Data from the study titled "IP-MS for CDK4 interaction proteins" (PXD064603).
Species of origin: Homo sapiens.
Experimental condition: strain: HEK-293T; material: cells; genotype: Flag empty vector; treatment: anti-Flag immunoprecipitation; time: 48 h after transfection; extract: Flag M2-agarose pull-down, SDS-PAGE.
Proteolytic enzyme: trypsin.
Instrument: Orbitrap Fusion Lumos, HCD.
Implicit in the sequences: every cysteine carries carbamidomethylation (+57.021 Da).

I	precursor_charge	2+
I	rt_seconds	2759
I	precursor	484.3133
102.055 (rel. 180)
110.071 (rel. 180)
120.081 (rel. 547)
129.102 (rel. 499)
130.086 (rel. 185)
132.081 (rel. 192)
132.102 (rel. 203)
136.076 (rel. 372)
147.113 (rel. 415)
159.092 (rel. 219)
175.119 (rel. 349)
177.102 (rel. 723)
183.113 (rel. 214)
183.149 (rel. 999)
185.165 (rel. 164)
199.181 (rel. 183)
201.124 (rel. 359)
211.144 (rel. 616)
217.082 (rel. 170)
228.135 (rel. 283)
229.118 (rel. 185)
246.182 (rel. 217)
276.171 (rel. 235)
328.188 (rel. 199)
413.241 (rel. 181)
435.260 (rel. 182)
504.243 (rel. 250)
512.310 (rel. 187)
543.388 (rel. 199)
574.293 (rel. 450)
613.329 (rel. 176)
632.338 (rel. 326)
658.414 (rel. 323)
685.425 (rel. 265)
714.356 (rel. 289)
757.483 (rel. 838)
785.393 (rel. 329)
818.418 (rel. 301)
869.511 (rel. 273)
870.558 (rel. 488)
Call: PLVDLLAVK
Confidence: firm, 99%
Mods: none
Calculated monoisotopic mass: 966.6114 Da
Mass error: +0.7 ppm
Intensity explained: 36%
Bonds covered: 5 of 8
Organism: Homo sapiens
Neutral mass: 966.612 Da
Labelled peaks:
y1-H2O: 129.102
y1-NH3: 130.086
y1: 147.113
a2: 183.149
b2: 211.144
y2: 246.182
internal LVD: 328.188
internal DLLA: 413.241
y5: 543.388
y6: 658.414
y7: 757.483